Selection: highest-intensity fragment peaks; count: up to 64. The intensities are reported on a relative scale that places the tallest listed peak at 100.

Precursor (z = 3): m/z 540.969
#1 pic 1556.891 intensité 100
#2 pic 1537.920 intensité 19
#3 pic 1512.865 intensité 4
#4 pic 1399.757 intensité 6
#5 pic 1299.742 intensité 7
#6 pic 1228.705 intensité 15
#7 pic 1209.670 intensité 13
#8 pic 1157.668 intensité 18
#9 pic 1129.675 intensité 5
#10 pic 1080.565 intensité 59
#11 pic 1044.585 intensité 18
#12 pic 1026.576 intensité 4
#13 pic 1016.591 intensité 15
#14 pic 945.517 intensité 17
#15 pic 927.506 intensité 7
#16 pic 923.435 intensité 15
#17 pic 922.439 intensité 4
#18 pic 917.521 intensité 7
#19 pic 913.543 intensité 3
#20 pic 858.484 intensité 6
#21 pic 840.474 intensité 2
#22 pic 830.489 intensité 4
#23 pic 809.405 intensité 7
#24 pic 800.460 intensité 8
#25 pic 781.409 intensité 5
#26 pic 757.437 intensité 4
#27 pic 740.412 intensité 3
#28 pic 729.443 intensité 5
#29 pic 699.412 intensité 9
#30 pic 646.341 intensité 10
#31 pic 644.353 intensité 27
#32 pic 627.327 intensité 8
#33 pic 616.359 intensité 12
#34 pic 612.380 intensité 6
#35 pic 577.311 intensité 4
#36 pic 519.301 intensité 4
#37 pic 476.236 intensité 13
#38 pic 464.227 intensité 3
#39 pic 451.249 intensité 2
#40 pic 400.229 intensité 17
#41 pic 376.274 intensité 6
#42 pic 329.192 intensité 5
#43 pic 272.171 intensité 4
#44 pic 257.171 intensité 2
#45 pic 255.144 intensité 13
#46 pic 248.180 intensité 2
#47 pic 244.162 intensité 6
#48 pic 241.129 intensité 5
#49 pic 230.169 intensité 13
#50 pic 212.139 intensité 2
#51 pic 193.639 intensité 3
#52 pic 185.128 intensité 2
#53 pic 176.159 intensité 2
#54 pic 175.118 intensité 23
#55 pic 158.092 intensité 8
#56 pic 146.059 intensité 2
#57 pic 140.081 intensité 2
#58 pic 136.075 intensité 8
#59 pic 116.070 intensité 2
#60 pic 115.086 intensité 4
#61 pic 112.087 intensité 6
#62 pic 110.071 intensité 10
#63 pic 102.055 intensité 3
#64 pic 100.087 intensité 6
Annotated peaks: 175.118 y1 | 464.227 y4 | 577.311 y5 | 193.639 b1(2+) | 644.353 b3 | 757.437 b4 | 858.484 b5 | 945.517 b6 | 1044.585 b7 | 1157.668 b8 | 1228.705 b9 | 1299.742 b10 | 158.092 y1-NH3 | 329.192 y3-CH4SO | 400.229 y4-CH4SO | 612.380 y6-CH4SO | 699.412 y7-CH4SO | 800.460 y8-CH4SO | 913.543 y9-CH4SO | 627.327 b3-NH3 | 740.412 b4-NH3 | 840.474 b5-H2O | 927.506 b6-H2O | 1026.576 b7-H2O | 616.359 a3 | 729.443 a4 | 830.489 a5 | 917.521 a6 | 1016.591 a7 | 1129.675 a8 | 102.055 E immonium | 112.087 R-NH3 immonium | 230.169 cleaved tag
Candidate peptides: {"(+229.16)-REEITSVLAAM(+15.99)R": "99%"}
Elemental formula: C65[13C]4H122N19[15N]O22S; Calculated mass: 1619.8868 Da; Intensity explained: 46%; Bonds covered: 10 of 11; Measured neutral mass: 1619.885 Da

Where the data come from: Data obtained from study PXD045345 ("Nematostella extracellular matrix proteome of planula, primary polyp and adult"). This sample is of Nematostella vectensis origin. The sample: material: decellularized mesoglea (extracellular matrix). Digested with trypsin. Acquisition instrument: Q Exactive.